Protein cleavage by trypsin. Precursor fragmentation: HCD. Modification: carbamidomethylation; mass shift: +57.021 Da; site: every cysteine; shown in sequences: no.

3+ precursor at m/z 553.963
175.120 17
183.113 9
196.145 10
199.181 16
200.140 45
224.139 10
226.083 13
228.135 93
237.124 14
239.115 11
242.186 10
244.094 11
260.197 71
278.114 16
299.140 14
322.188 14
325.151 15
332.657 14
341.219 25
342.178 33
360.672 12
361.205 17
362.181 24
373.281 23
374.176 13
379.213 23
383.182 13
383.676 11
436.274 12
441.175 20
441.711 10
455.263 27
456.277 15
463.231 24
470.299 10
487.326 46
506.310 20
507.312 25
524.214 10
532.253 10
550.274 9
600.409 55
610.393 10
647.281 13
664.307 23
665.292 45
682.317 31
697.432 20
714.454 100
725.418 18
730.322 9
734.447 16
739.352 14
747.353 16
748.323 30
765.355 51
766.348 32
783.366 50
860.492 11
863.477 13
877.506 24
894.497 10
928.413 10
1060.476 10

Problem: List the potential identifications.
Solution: QIHTSDTYNLNILK
Confidence in the match: 0.99

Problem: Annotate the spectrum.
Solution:
  200.140 internal NL-CO
  224.139 b2-H2O
  228.135 internal NL
  239.115 internal HT
  242.186 y2-H2O
  260.197 y2
  278.114 internal YN
  332.657 b6-H2O(2+)
  341.219 internal LNI
  342.178 internal NLN
  362.181 b3-NH3
  373.281 y3
  379.213 b3
  383.182 b7-H2O(2+)
  383.676 b7-NH3(2+)
  441.175 internal HTSD
  455.263 internal NLNI
  463.231 b4-NH3
  470.299 y4-NH3
  487.326 y4
  600.409 y5
  664.307 b6-H2O
  665.292 b6-NH3
  682.317 b6
  697.432 y6-NH3
  714.454 y6
  765.355 b7-H2O
  783.366 b7
  860.492 y7-NH3
  928.413 b8-H2O
  1060.476 b9

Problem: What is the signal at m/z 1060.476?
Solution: The ion at m/z 1060.476 is b9, corresponding to the first 9 residues (QIHTSDTYN), charge 1+.

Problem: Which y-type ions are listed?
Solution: y2, y3, y4, y5 and y6.

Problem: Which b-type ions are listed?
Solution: b3, b6, b7 and b9.

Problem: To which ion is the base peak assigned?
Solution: The peak at m/z 714.454 is y6: the last 6 residues (NLNILK), charge 1+.